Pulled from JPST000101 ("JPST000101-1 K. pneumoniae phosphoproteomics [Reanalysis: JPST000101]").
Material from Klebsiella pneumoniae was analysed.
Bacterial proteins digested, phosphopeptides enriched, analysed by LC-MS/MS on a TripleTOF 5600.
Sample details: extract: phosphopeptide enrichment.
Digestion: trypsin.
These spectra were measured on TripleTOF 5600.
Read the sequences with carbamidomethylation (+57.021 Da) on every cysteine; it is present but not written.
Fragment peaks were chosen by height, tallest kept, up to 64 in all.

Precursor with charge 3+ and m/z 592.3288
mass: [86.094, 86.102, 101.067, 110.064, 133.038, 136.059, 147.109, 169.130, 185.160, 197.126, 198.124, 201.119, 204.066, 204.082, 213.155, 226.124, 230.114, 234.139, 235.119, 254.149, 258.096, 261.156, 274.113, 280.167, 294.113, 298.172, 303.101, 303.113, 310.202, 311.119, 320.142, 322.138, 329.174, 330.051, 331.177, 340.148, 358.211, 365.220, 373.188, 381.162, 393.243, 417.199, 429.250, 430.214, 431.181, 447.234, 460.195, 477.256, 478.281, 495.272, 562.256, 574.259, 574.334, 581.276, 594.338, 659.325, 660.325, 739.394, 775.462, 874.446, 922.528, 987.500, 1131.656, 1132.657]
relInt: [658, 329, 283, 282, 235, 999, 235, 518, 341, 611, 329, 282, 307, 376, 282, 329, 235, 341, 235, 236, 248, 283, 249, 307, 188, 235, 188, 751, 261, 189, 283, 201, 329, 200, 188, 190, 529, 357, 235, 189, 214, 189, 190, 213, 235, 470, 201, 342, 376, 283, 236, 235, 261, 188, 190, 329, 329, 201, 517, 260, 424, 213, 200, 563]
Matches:
- VLCAAQPLSIQVHPNK: 90%
Chemical formula: C78H131N23O22S
Calculated mass: 1773.9560 Da
Precursor error: +4.8 ppm
Intensity explained: 18%
Measured neutral mass: 1773.965 Da
Fragment ions: 261.156 y_2 +NK, 358.211 y_3 +P, 495.272 y_4 +H, 594.338 y_5 +V, 922.528 y_8 +SIQ, 1132.657 y_10 +PL, 373.188 b_3 +VLC, 477.256 y_4-18, 86.094 imm. L/I